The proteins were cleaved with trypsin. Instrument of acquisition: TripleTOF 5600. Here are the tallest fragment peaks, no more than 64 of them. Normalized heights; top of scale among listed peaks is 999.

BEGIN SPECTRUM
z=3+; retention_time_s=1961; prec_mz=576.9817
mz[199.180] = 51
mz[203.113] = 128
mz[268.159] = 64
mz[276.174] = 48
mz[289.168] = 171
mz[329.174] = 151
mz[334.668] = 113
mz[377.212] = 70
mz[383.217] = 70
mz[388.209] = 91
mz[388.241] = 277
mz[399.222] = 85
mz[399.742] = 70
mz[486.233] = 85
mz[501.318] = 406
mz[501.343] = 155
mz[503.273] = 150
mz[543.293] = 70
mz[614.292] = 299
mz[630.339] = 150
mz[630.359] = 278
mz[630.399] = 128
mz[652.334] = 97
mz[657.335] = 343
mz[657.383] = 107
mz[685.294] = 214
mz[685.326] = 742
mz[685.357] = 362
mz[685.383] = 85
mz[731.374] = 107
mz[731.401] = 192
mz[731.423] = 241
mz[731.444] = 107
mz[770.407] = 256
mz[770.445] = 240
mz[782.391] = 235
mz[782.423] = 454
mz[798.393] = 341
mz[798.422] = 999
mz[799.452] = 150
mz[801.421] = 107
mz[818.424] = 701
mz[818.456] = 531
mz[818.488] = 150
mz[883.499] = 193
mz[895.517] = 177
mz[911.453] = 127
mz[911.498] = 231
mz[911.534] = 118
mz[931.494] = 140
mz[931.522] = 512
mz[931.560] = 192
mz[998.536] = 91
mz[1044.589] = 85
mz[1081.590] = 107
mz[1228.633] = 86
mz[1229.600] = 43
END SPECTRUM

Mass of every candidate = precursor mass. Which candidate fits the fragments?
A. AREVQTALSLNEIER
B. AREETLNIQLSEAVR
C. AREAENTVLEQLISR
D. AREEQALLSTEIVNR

AREEQALLSTEIVNR, listed as D.

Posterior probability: 99%
Fragment assignments:
b7 798.422
b6 685.326
y7 818.424
y8 931.522
y4 501.318
a6 657.335
b5 614.292
y5 630.359
y3 388.241
b8 911.498
a8 883.499
y6 731.401
y2 289.168
y7-NH3 801.421
b10-H2O 1081.590
b9 998.536
b11 1228.633
y9 1044.589
b4 486.233